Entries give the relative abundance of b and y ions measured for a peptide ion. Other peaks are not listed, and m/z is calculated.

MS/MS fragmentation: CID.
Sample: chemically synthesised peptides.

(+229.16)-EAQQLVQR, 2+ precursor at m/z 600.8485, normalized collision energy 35
175.119	14	y(1)
303.178	10	y(2)
359.213	51	b(1)
386.227	3	y(6)^2
402.246	19	y(3)
430.250	60	b(2)
515.330	19	y(4)
558.308	35	b(3)
643.389	18	y(5)
686.367	86	b(4)
771.447	35	y(6)
799.451	99	b(5)
842.484	91	y(7)
898.520	100	b(6)
1026.578	57	b(7)

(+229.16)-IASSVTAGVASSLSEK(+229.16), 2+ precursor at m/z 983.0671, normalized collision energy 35
343.254	19	b(1)
376.276	18	y(1)
414.291	13	b(2)
501.323	15	b(3)
505.318	9	y(2)
588.355	28	b(4)
589.335	4	y(10)^2
592.350	24	y(3)
687.424	33	b(5)
689.393	2	y(12)^2
705.434	12	y(4)
788.472	44	b(6)
792.466	23	y(5)
811.944	2	y(15)^2
859.509	29	b(7)
879.498	32	y(6)
916.530	33	b(8)
950.536	100	y(7)
1015.599	41	b(9)
1049.604	14	y(8)
1086.636	25	b(10)
1106.625	61	y(9)
1173.668	14	b(11)
1177.663	31	y(10)
1260.700	7	b(12)
1278.710	56	y(11)
1373.784	4	b(13)
1377.779	14	y(12)
1460.816	5	b(14)
1464.811	16	y(13)
1551.843	19	y(14)
1589.858	11	b(15)
1622.880	35	y(15)

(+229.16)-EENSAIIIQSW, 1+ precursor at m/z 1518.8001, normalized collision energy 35
488.255	4	b(2)
602.298	8	b(3)
689.330	16	b(4)
759.440	2	y(6)
760.367	46	b(5)
873.452	83	b(6)
986.536	100	b(7)
1099.620	74	b(8)
1227.678	54	b(9)
1314.710	25	b(10)

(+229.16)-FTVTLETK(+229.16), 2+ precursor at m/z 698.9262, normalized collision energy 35
376.276	44	y(1)
377.239	50	b(1)
410.753	1	y(5)^2
460.287	9	y(6)^2
477.323	98	y(2)
478.286	55	b(2)
577.355	60	b(3)
606.366	56	y(3)
678.402	54	b(4)
719.450	38	y(4)
791.486	26	b(5)
820.498	100	y(5)
919.566	40	y(6)
920.529	71	b(6)
1020.614	64	y(7)
1021.577	45	b(7)

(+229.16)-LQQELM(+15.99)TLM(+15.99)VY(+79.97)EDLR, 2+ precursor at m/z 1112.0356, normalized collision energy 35
343.254	16	b(1)
403.230	8	y(3)
471.313	31	b(2)
511.207	6	y(7)^2
532.273	14	y(4)
567.749	2	y(8)^2
599.371	36	b(3)
618.273	10	y(9)^2
728.414	67	b(4)
748.332	7	y(11)^2
775.302	48	y(5)
812.854	7	y(12)^2
841.498	82	b(5)
874.371	45	y(6)
876.883	13	y(13)^2
940.912	24	y(14)^2
988.534	45	b(6)
1021.406	100	y(7)
1089.581	92	b(7)
1134.490	24	y(8)
1202.665	50	b(8)
1235.538	39	y(9)
1349.701	34	b(9)
1382.573	18	y(10)
1448.769	37	b(10)
1495.657	26	y(11)
1624.700	5	y(12)
1691.799	9	b(11)
1752.758	3	y(13)
1820.841	13	b(12)
1880.817	8	y(14)
1935.868	55	b(13)

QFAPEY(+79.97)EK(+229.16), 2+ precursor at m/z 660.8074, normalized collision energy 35
276.134	3	b(2)
347.171	9	b(3)
376.276	9	y(1)
487.725	100	y(5)^2
505.318	10	y(2)
523.244	21	y(6)^2
573.267	1	b(5)
596.778	3	y(7)^2
748.348	5	y(3)
816.296	2	b(6)
877.391	1	y(4)
945.339	2	b(7)
974.443	26	y(5)
1045.480	6	y(6)

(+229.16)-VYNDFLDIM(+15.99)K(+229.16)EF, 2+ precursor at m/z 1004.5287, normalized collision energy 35
329.239	11	b(1)
492.302	10	b(2)
606.345	9	b(3)
652.387	16	y(3)
701.860	1	y(9)^2
721.372	95	b(4)
799.422	14	y(4)
840.413	6	y(11)^2
857.468	28	b(10)^2
868.440	16	b(5)
912.506	52	y(5)
921.989	39	b(11)^2
981.524	24	b(6)
1027.533	10	y(6)
1096.551	100	b(7)
1140.617	8	y(7)
1209.635	21	b(8)
1287.686	46	y(8)
1356.671	5	b(9)
1402.713	11	y(9)
1516.755	5	y(10)
1679.819	11	y(11)

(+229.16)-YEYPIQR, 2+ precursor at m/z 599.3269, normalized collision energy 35
175.119	10	y(1)
303.178	3	y(2)
393.234	24	b(1)
416.262	2	y(3)
513.314	26	y(4)
522.276	100	b(2)
676.378	88	y(5)
685.339	89	b(3)
782.392	9	b(4)
805.420	32	y(6)
895.476	60	b(5)
1023.535	44	b(6)

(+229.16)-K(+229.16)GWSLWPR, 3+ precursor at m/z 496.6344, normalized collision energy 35
175.119	9	y(1)
272.172	9	y(2)
294.218	9	b(1)^2
322.728	8	b(2)^2
415.768	21	b(3)^2
451.238	3	y(7)^2
458.251	10	y(3)
459.284	31	b(4)^2
515.826	70	b(5)^2
571.335	9	y(4)
587.428	17	b(1)
608.866	100	b(6)^2
644.450	2	b(2)
657.392	15	b(7)^2
658.367	31	y(5)
844.446	4	y(6)
901.468	13	y(7)
917.561	1	b(4)
1030.645	5	b(5)

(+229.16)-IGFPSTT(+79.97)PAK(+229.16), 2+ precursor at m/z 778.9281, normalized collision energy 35
343.254	6	b(1)
376.276	17	y(1)
400.276	7	b(2)
447.313	1	y(2)
457.233	2	y(6)^2
544.366	100	y(3)
547.344	27	b(3)
607.805	2	y(9)^2
644.397	5	b(4)
725.380	5	y(4)
826.427	2	y(5)
832.477	3	b(6)
913.459	8	y(6)
1010.512	12	y(7)
1013.491	1	b(7)
1181.581	5	b(9)
1214.602	5	y(9)

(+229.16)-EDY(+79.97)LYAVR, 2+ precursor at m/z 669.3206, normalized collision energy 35
274.187	25	y(2)
345.224	17	y(3)
359.213	20	b(1)
432.704	3	y(6)^2
474.240	67	b(2)
490.218	5	y(7)^2
508.288	11	y(4)
621.372	100	y(5)
717.269	11	b(3)
830.353	41	b(4)
864.402	70	y(6)
979.428	27	y(7)
993.417	46	b(5)
1064.454	75	b(6)
1163.522	57	b(7)

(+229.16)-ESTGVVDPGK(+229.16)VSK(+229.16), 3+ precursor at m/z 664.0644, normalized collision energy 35
463.308	1	y(2)
537.358	100	y(6)^2
562.376	1	y(3)
703.382	2	b(5)
714.909	1	b(10)^2
764.443	1	b(11)^2
802.451	1	b(6)
917.478	39	b(7)
919.634	4	y(4)

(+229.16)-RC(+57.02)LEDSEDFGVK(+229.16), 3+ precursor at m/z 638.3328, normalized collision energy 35
273.655	1	b(2)^2
330.197	1	b(3)^2
376.276	25	y(1)
386.271	1	b(1)
394.718	10	b(4)^2
452.231	98	b(5)^2
475.344	10	y(2)
495.747	6	b(6)^2
505.771	1	y(7)^2
532.366	29	y(3)
546.302	5	b(2)
560.269	18	b(7)^2
563.285	1	y(8)^2
617.782	100	b(8)^2
627.806	3	y(9)^2
659.386	2	b(3)
679.434	50	y(4)
691.316	22	b(9)^2
719.827	17	b(10)^2
769.361	12	b(11)^2
788.429	2	b(4)
794.461	10	y(5)
903.456	2	b(5)
923.504	2	y(6)
990.488	1	b(6)
1010.536	23	y(7)
1119.530	5	b(7)
1125.562	2	y(8)
1234.557	3	b(8)